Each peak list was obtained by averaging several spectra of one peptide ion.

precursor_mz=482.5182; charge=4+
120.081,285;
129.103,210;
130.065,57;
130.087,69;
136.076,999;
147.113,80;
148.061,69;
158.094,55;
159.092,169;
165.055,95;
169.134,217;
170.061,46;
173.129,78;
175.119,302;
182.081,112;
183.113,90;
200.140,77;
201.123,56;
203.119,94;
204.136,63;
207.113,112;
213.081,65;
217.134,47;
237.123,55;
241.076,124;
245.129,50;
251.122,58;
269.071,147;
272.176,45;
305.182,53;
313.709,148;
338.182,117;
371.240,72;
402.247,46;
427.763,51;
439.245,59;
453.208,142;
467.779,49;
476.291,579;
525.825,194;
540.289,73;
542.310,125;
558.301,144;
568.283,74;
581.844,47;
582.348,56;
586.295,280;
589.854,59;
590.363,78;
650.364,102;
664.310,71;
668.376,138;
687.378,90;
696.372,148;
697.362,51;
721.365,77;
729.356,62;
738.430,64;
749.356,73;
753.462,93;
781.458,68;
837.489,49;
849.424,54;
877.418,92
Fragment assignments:
136.076 → immonium Y
158.094 → y1-NH3+
175.119 → y1+
313.709 → y5++
371.240 → y3+
427.763 → y7++
467.779 → y8-NH3++
476.291 → y8++
525.825 → y9++
558.301 → a6+
568.283 → b6-H2O+
586.295 → b6+
589.854 → y10++
590.363 → y10++ isotope
721.365 → a7+
738.430 → y6-NH3+
749.356 → b7+
837.489 → y7-NH3+
849.424 → a8+
877.418 → b8+
Candidate: [Formyl]-RVGGSTYQVPVEVRPVR [35%]; alternatively RVGGST[Formyl]YQVPVEVRPVR [35%]; alternatively RVGGS[Formyl]TYQVPVEVRPVR [25%]
These differ only in where the modification sits.
From protein: Small ribosomal subunit protein uS7 (rpsG, P02359)
Species: Escherichia coli

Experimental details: The origin of the sample is Escherichia coli. The data were collected using HCD fragmentation.